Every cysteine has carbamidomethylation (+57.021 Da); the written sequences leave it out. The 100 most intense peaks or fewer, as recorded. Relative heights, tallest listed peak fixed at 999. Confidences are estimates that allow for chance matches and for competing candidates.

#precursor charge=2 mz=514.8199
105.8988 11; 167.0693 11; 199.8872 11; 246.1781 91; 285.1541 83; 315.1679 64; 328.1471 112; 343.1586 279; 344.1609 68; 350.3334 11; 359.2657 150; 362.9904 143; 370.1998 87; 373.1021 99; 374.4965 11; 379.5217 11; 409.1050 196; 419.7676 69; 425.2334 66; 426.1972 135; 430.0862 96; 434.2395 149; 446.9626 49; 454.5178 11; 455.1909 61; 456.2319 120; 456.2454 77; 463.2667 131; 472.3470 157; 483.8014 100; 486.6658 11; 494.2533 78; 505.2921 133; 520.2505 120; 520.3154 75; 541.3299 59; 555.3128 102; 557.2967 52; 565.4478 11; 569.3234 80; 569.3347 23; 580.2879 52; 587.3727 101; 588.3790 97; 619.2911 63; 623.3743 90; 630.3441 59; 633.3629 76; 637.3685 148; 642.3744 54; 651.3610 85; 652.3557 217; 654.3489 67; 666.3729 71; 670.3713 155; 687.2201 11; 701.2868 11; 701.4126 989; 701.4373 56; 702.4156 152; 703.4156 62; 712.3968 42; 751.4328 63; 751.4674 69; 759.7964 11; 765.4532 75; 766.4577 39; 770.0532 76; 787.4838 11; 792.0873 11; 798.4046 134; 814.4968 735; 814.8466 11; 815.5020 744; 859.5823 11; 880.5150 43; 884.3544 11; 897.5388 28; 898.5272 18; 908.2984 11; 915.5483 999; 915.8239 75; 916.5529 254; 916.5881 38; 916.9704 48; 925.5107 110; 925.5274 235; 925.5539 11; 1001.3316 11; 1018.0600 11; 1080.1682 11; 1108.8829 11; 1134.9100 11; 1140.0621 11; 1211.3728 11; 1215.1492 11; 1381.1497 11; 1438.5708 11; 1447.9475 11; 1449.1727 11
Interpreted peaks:
246.1781 y2
343.1586 internal IND
344.1609 internal IND iso1
359.2657 y3
425.2334 b4-NH3
456.2454 internal INDL
472.3470 y4
557.2967 b5
587.3727 y5
642.3744 a6
652.3557 b6-H2O
670.3713 b6
701.4126 y6
702.4156 y6 iso1
703.4156 y6 iso2
765.4532 b7-H2O
766.4577 b7-H2O iso1
814.4968 y7
815.5020 y7 iso1
897.5388 y8-H2O
898.5272 y8-NH3
915.5483 y8
916.5529 y8 iso1
Top hit: LTINDLLVK [near certain]
Modified residues: none; Formula: C47H85N11O14; Calculated mass: 1027.6277 Da; Precursor mass error: -2.4 ppm; Backbone bonds with an ion: 7 of 8

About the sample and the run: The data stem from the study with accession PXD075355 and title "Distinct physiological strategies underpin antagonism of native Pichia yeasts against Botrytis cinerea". Organisms in this study: Pichia kudriavzevii and Pichia kluyveri. The study examines the physiological strategies by which native Pichia yeasts antagonise the grey mould fungus Botrytis cinerea. Proteomes of Pichia kluyveri and Pichia kudriavzevii grown in mono-culture were profiled by label-free proteomics; only one run per species is deposited here. Sample details: material: cells from culture; treatment: mono-culture. Digestion: trypsin. The data come from timsTOF Pro.